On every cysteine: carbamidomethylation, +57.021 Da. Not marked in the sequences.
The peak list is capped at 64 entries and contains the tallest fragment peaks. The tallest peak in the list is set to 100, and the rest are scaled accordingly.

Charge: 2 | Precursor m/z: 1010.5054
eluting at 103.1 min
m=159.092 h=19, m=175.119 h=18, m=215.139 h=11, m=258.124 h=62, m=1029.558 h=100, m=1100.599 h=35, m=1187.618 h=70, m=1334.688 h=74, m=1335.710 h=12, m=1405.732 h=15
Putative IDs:
1) AWIDEAFSAPTVSEIVER (prob. 90%)
Modified residues: none
Calculated monoisotopic mass: 2018.9949 Da
Precursor mass error: +0.7 ppm
Share of listed intensity explained: 94%
Cleavages seen: 7 of 17
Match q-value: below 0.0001
Order not fixed by the main ion series: A1-W2, I3-E5, P10-E17
Peak labels: 159.09: immonium W; 175.12: y1; 258.12: b2; 1029.56: y9; 1100.60: y10; 1187.62: y11; 1334.69: y12; 1405.73: y13

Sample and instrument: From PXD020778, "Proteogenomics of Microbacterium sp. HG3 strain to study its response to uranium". Origin (species): Microbacterium sp. Sample conditions: strain: HG3. The protease here was trypsin. Data acquired on Q Exactive HF.